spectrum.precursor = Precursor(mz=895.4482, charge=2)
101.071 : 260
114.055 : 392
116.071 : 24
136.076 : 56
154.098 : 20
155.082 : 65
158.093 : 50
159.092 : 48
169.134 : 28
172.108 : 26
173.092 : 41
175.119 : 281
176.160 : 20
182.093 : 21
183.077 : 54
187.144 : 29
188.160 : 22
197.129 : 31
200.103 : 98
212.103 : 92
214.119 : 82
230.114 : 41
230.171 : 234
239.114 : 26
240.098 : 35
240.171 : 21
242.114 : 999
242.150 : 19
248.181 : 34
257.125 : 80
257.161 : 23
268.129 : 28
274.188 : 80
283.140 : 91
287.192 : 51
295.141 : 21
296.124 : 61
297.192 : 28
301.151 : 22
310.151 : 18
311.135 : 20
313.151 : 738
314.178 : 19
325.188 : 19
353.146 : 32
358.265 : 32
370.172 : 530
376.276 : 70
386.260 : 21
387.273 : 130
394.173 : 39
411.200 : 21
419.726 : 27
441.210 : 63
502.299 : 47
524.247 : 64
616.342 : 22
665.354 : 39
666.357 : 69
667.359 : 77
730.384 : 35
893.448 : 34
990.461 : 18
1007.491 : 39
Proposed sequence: (ac)-AQAGATLQNYNNDLVR (99%)
Precursor mass error: +3.6 ppm
Intensity explained: 78%
Stretches of unproven order: T6-Q8
Matched peaks: immonium Q at 101.071; b1+ at 114.055; immonium Y at 136.076; internal-AT-H2O at 155.082; y1-NH3+ at 158.093; internal-QA-CO at 172.108; internal-AT at 173.092; y1+ at 175.119; internal-QA at 200.103; internal-GAT-H2O at 212.103; a2+ at 214.119; internal-GAT at 230.114; b2+ at 242.114; internal-LQ at 242.150; internal-QAG at 257.125; y2-NH3+ at 257.161; y2+ at 274.188; b3-H2O+ at 295.141; b3-NH3+ at 296.124; internal-AGAT at 301.151; b3+ at 313.151; b4-NH3+ at 353.146; b4+ at 370.172; y3+ at 387.273; b5+ at 441.210; y4+ at 502.299; b6-H2O+ at 524.247; y5+ at 616.342; y6+ at 730.384; y7+ at 893.448; y8-NH3+ at 990.461; y8+ at 1007.491

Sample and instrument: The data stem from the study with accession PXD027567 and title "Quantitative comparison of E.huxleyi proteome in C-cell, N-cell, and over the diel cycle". Species: Emiliania huxleyi. The peptides come from proteins digested with trypsin. Spectra were recorded on Q Exactive HF using HCD fragmentation.